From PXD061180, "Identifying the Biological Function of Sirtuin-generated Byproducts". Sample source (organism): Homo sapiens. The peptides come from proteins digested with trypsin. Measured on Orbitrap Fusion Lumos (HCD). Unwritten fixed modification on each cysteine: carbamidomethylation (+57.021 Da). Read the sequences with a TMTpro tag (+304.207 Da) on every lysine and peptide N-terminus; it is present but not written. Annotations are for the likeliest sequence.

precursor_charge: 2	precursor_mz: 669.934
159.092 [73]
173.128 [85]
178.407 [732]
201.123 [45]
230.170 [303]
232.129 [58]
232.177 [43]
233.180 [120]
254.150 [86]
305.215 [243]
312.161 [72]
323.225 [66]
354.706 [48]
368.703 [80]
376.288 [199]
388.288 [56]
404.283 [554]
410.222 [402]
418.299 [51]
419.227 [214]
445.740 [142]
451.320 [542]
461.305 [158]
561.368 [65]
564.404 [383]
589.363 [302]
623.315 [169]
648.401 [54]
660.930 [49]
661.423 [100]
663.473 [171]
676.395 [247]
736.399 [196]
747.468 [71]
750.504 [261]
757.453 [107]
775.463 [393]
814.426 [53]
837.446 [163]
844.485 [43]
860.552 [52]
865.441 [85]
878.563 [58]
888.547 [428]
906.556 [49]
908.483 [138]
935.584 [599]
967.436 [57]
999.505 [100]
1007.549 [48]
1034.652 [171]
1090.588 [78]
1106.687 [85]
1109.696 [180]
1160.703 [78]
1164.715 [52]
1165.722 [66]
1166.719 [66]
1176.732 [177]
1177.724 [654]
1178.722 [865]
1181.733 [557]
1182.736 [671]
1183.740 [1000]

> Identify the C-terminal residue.
Lysine, i.e. K.

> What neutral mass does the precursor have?
Neutral mass: 1337.853 Da; formula: (m/z − 1.00728) × 2.

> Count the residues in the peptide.
A total of 7 residues.

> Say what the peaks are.
451.320 -> y1 +K, 564.404 -> y2 +L, 663.473 -> y3 +V, 750.504 -> y4 +S, 878.563 -> y5 +Q, 935.584 -> y6 +G, 404.283 -> b1 +V, 461.305 -> b2 +G, 589.363 -> b3 +Q, 676.395 -> b4 +S, 775.463 -> b5 +V, 888.547 -> b6 +L, 860.552 -> y5-H2O, 757.453 -> b5-H2O, 376.288 -> a1, 561.368 -> a3, 648.401 -> a4, 747.468 -> a5, 660.930 -> prec-H2O^2, 661.423 -> prec-NH3^2, 305.215 -> tag ion

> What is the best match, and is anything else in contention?
VGQSVLK
Est. probability: 99%

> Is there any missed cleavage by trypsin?
No.